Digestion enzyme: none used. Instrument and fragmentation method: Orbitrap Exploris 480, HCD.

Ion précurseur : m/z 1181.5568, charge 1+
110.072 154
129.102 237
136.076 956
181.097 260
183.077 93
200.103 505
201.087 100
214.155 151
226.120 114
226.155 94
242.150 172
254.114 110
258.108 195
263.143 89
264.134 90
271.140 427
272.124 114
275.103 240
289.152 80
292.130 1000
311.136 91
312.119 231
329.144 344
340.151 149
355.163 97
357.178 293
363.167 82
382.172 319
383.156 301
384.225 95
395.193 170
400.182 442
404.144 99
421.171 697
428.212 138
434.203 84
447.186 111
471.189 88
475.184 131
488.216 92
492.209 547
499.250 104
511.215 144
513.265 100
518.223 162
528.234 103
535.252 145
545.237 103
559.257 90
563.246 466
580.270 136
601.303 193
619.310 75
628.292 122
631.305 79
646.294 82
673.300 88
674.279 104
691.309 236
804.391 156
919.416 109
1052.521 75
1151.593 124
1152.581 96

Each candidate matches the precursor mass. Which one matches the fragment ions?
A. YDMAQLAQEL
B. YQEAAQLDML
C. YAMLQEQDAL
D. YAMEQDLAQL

Answer: B
The counts of b and y ions that match are 0 for A, 9 for B, 0 for C and 0 for D.

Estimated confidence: 0.99
Fragment matches: y2 = 263.143, y5 = 619.310, b2 = 292.130, b3 = 421.171, b4 = 492.209, b5 = 563.246, b6 = 691.309, b7 = 804.391, b8 = 919.416, y5-H2O = 601.303, b5-H2O = 545.237, b6-H2O = 673.300, b6-NH3 = 674.279, a2 = 264.134, a5 = 535.252, internal-EAA-H2O = 254.114, internal-AAQ = 271.140, internal-EAA = 272.124, internal-QEA-H2O = 311.136, internal-QEA = 329.144, internal-QLD = 357.178, internal-AAQL = 384.225, internal-QEAA = 400.182, internal-AQLD = 428.212, internal-QLDM = 488.216, immonium Y = 136.076